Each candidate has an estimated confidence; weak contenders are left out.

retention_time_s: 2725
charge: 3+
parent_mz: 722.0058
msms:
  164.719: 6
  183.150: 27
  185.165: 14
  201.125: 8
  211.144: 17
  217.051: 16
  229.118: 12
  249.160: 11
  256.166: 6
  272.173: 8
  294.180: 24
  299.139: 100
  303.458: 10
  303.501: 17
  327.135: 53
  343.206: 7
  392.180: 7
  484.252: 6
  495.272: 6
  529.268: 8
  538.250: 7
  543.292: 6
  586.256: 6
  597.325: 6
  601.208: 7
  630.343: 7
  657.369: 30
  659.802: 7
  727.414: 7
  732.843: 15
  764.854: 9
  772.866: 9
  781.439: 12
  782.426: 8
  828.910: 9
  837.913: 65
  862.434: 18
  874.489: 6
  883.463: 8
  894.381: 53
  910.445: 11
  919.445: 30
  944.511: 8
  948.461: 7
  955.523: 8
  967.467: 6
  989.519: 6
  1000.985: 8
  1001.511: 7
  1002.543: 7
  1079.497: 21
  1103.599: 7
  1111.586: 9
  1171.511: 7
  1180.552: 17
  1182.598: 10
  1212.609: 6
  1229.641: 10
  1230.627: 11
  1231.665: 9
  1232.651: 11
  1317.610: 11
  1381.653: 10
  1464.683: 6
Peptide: YYYPLFHTGKPGSDEDFK, firm
Molecular formula: C103H138N22O30 | Intensity explained: 55% | Cleavages seen: 10 of 17 | Order taken from the database: P4-L5, G9-K10, P11-D14, E15-D16, F17-K18
Identified fragments: 183.150 PL-CO internal, 211.144 PL internal, 294.180 y2, 299.139 a2, 327.135 b2, 392.180 y3-NH3, 495.272 PLFH internal, 538.250 y4, 601.208 PGSDED internal, 732.843 y13 2+, 828.910 y15-H2O 2+, 837.913 y15 2+, 894.381 y8, 910.445 y16-H2O 2+, 919.445 y16 2+, 1000.985 y17 2+, 1079.497 y10, 1180.552 y11, 1317.610 y12, 1464.683 y13

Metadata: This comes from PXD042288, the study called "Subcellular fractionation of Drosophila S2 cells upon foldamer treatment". The sample originates from Drosophila melanogaster. Sample conditions: material: cultured cells; medium: Schneider's Drosophila medium; time: 48 h. The proteins had been digested by trypsin. Setup: Q Exactive HF, HCD.